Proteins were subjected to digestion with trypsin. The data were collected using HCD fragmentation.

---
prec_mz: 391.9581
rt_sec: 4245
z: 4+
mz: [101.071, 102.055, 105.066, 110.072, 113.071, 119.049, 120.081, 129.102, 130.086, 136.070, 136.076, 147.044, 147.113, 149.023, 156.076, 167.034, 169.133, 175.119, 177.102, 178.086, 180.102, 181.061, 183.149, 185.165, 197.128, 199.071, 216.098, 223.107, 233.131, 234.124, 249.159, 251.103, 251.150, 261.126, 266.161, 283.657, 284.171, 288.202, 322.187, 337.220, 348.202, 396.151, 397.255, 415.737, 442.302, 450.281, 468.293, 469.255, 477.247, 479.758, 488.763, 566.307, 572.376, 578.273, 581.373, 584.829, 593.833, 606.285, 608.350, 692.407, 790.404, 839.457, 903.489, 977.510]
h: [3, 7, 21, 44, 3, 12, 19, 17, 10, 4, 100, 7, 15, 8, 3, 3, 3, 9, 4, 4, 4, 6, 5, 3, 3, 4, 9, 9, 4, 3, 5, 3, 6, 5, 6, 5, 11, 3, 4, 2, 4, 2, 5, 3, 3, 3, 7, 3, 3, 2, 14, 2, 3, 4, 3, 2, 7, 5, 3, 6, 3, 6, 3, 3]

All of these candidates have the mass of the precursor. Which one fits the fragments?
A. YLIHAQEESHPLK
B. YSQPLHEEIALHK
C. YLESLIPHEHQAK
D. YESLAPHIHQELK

Best fit: B
Series b and y, matched ions: 1 for A, 9 for B, 1 for C and 1 for D.

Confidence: 0.99
Assigned peaks: 101.07 imm. Q | 102.06 imm. E | 110.07 imm. H | 129.10 y1-H2O+ | 130.09 y1-NH3+ | 136.08 imm. Y | 147.11 y1+ | 216.10 internal-SQ | 223.11 a2+ | 251.10 b2+ | 251.15 internal-LH | 266.16 y2-H2O+ | 284.17 y2+ | 322.19 internal-ALH | 348.20 internal-PLH | 396.15 internal-HEE | 397.26 y3+ | 450.28 y4-H2O+ | 468.29 y4+ | 477.25 internal-PLHE | 479.76 y8-H2O++ | 488.76 y8++ | 581.37 y5+ | 584.83 y10-H2O++ | 593.83 y10++ | 606.29 internal-PLHEE | 692.41 y6-H2O+ | 839.46 y7+